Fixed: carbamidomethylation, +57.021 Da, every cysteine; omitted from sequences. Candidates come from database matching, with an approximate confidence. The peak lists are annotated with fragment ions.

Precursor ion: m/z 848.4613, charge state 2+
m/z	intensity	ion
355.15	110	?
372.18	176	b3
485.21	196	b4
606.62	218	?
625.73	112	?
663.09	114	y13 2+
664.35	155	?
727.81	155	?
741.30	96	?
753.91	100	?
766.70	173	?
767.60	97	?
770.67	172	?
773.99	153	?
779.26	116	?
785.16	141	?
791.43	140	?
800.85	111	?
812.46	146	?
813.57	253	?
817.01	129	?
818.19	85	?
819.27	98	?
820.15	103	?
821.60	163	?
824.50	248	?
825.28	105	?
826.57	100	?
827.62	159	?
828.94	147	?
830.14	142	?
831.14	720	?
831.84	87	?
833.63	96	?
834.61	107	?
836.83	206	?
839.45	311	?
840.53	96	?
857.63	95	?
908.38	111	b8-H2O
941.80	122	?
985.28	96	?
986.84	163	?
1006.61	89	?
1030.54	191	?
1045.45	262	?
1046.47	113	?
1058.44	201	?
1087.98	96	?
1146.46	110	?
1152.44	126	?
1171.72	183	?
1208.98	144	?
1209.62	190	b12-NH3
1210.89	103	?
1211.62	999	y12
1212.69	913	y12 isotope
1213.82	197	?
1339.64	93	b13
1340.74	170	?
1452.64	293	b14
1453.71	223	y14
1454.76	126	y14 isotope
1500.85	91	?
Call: LEELPEQSSGGVLLPK
Match confidence: 99%
Modified residues: none | Precursor error: -0.6 ppm | Bonds covered: 5 of 15 | Taxon: Ceratopteris richardii | Measured neutral mass: 1694.908 Da

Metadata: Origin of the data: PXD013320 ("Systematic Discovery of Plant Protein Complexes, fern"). Sample from Ceratopteris richardii. Sample conditions: run type: fraction series; material: frond extract; extract: native extract, size exclusion chromatography. Proteins were proteolysed with trypsin. Data acquired on Orbitrap Fusion. Fragment masses are of low resolution, good to about 0.5 m/z.